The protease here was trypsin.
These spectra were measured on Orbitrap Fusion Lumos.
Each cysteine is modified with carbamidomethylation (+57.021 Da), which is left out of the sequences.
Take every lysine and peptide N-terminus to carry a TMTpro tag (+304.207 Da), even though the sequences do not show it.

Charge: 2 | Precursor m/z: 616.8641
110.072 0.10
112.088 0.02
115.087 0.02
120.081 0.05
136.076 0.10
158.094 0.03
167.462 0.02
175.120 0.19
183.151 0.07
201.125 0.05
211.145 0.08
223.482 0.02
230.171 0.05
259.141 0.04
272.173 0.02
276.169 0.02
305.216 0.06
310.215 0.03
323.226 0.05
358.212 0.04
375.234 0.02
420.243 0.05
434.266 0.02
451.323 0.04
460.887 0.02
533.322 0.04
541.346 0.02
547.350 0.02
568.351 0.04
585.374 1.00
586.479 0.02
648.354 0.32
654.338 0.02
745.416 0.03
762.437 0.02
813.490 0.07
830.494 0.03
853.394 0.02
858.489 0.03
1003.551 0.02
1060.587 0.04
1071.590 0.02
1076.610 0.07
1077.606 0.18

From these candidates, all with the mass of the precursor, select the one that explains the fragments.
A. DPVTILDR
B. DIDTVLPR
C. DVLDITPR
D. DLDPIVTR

D fits best.

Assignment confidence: 99%
Fragment ions: 585.374 (y5); 648.354 (b3); 175.120 (y1); 211.145 (internal PI); 183.151 (internal PI-CO); 813.490 (y7); 305.216 (cleaved tag); 201.125 (internal VT); 420.243 (b1); 358.212 (y3-NH3); 259.141 (y2-NH3); 533.322 (b2); 568.351 (y5-NH3); 158.094 (y1-NH3); 858.489 (b5); 310.215 (internal PIV); 830.494 (a5); 745.416 (b4); 276.169 (y2); 112.088 (R-NH3 immonium); 375.234 (y3)